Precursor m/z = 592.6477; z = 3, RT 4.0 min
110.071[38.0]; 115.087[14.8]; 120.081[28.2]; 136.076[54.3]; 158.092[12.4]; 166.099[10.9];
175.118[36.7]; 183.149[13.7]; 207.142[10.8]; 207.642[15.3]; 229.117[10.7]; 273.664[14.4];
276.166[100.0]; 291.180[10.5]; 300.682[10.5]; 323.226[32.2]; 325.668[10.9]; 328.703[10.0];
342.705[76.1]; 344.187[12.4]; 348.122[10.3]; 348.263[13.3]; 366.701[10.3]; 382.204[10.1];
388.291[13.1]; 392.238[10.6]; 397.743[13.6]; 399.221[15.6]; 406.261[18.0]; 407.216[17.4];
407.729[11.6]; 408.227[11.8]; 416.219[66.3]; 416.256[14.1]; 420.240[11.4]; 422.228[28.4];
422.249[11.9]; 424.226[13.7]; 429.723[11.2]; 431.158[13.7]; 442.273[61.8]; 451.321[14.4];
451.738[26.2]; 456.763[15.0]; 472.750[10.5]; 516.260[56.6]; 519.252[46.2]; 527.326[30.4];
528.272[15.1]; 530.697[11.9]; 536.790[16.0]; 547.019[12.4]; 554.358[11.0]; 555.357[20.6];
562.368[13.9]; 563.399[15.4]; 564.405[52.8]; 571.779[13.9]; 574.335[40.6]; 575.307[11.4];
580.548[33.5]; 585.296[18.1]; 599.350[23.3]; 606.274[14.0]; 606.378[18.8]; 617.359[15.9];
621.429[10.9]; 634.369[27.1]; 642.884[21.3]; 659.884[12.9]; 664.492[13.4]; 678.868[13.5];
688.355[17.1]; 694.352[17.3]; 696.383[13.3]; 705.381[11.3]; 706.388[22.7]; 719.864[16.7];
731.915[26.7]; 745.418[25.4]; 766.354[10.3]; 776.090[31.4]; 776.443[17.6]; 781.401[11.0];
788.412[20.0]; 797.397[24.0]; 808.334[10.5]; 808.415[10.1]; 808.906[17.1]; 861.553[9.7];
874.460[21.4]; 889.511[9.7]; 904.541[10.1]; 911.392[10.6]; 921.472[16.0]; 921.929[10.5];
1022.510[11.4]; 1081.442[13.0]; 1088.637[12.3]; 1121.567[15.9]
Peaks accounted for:
y1	175.118
y2	276.166
y5	519.252
y7	745.418
y8	874.460
b1	442.273
b2	555.357
b3^2	342.705
b4^2	416.219
b5^2	451.738
b6^2	516.260
y1-17	158.092
b4-18^2	407.216
int EM[Oxidation]A	348.122
imm(H)	110.071
Rank 1: [TMTpro]-HLEM[Oxidation]AEILGADTR
How sure: almost certain, 99%
Monoisotopic mass: 1774.9208 Da | Precursor error: +0.3 ppm | Intensity explained: 31% | Backbone bonds with an ion: 9 of 12 | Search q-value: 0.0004 | Precursor neutral mass: 1774.921 Da | Stretches of unproven order: G9-D11

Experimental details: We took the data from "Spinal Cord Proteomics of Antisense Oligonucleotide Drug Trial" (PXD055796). Sample: Homo sapiens. Sample details: run type: fraction series; material: spinal cord tissue; extract: high-pH reversed-phase peptide fraction; fraction: 54. Proteolysis: trypsin. The instrument was Orbitrap Astral, and the fragmentation method was HCD.